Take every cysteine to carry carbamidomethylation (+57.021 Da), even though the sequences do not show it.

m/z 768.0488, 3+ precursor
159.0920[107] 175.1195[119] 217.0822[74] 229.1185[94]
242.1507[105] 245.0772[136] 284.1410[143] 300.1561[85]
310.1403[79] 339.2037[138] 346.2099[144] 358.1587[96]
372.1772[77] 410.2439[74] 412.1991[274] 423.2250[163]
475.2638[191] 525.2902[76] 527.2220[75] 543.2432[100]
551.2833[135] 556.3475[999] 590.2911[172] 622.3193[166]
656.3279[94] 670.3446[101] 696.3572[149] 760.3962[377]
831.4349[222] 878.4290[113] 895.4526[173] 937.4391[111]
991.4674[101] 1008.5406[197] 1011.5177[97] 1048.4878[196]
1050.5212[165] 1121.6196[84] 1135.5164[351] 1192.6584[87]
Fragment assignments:
- y1+ +R, 175.1195
- y4+ +TAQ, 475.2638
- y5+ +D, 590.2911
- y7+ +GL, 760.3962
- y8+ +A, 831.4349
- y9+ +C, 991.4674
- y10+ +G, 1048.4878
- y11+ +S, 1135.5164
- b2+ +DE, 245.0772
- b3+ +L, 358.1587
- b5+ +NA, 543.2432
- b6+ +L, 656.3279
- a2+, 217.0822
- internal AGL, 242.1507
- internal DLA, 300.1561
Shortlist:
1. DELNALLDLAVSGCAGLDTAQR, secure
Modifications: only the fixed ones | Elemental formula: C95H160N28O36S | Backbone bonds with an ion: 12 of 21 | Source protein: Ribonuclease PH (rph, A0ABY3Z7U2) | Position in protein: 215-236 | Organism: Streptomyces rimosus

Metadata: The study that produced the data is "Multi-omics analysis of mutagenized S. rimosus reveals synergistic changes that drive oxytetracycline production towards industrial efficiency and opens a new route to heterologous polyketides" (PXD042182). Sampled organism(s): Streptomyces rimosus subsp. rimosus. The peptides result from digestion with trypsin. Tandem mass spectra were obtained on Q Exactive HF. Fragments with a clear isotope pattern were recalculated as singly charged ions.